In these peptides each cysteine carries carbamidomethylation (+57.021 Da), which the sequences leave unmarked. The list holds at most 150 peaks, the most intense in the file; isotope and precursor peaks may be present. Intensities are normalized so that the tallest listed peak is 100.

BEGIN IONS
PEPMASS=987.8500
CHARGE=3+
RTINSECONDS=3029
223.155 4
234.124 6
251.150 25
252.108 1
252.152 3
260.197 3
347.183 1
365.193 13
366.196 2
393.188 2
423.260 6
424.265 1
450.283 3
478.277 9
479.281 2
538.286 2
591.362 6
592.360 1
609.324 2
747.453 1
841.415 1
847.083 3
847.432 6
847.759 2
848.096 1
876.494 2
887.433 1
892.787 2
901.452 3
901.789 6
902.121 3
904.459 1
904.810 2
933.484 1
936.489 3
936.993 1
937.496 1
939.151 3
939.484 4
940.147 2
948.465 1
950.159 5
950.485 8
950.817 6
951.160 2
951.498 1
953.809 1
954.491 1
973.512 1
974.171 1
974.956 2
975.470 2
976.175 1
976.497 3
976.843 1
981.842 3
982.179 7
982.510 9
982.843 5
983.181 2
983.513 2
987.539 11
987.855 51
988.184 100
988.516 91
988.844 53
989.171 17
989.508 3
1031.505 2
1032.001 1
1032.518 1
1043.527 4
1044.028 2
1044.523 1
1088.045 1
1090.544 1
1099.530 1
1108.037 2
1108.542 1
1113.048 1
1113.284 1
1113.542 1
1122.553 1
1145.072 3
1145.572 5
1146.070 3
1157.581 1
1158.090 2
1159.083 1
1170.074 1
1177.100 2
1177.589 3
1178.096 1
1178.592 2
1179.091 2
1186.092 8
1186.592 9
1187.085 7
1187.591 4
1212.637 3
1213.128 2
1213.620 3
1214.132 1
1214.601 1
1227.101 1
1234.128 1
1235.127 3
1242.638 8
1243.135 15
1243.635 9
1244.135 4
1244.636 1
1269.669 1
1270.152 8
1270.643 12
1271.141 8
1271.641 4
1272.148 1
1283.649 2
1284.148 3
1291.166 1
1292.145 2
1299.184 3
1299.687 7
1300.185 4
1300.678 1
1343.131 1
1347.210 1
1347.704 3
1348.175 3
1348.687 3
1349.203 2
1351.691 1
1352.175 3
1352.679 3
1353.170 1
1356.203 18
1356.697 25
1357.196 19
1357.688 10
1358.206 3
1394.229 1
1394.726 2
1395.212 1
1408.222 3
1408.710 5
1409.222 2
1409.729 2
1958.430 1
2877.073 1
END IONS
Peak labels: y2 = 260.20; y3 = 423.26; y4 = 538.29; y5 = 609.32; y10 = 1090.54; y21++ = 1043.53; y22++ = 1108.04; y23++ = 1157.58; y24++ = 1186.09; y25++ = 1242.64; y26++ = 1299.18; y27++ = 1356.20; y28+++ = 950.16; b2 = 251.15; b3 = 365.19; b4 = 478.28; b5 = 591.36; b7 = 747.45; b8 = 876.49; b19++ = 936.49; b24++ = 1177.10; b25++ = 1212.64; b26++ = 1270.15; b28++ = 1408.22; y22-NH3++ = 1099.53; y25-NH3++ = 1234.13; b3-H2O = 347.18; a2 = 223.16; a4 = 450.28; p-H2O+++ = 981.84; p-NH3+++ = 982.18; int(HN) = 252.11; b2 M+1 = 252.15; b3 M+1 = 366.20; y3 M+1 = 424.27; b4 M+1 = 479.28; b5 M+1 = 592.36; b19++ M+1 = 936.99; b19++ M+2 = 937.50; y28+++ M+1 = 950.49; y28+++ M+2 = 950.82; y28+++ M+3 = 951.16; p-NH3+++ M+1 = 982.51; p-NH3+++ M+2 = 982.84; p-NH3+++ M+3 = 983.18; y21++ M+1 = 1044.03; y21++ M+2 = 1044.52; y22++ M+1 = 1108.54; y23++ M+1 = 1158.09; y24++ M+1 = 1186.59; y24++ M+2 = 1187.09; y24++ M+3 = 1187.59; y25++ M+1 = 1243.14; y25++ M+2 = 1243.64; y25++ M+3 = 1244.14; y26++ M+1 = 1299.69; y26++ M+2 = 1300.19; y26++ M+3 = 1300.68; y27++ M+1 = 1356.70; y27++ M+2 = 1357.20; y27++ M+3 = 1357.69
Suggested sequence: LHNILGVETGGPGGRRAGESGHTVADYLK
Confidence in the match: fairly confident, 90%
Other possibilities: none
Chemical formula: C127H205N41O41
Matched intensity: 39%
Bonds covered: 14 of 28
Protein: Dual specificity tyrosine-phosphorylation-regulated kinase 1A (DYRK1A, Q13627)
Position in protein: 423-451
Species: Homo sapiens

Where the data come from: The biological source of the sample is Homo sapiens. The sample: strain: U2OS; treatment: hydroxyurea; time: 24 h; extract: His10-SUMO-2 conjugate purification (denaturing). Protein digestion was performed with trypsin. Fragmented using HCD.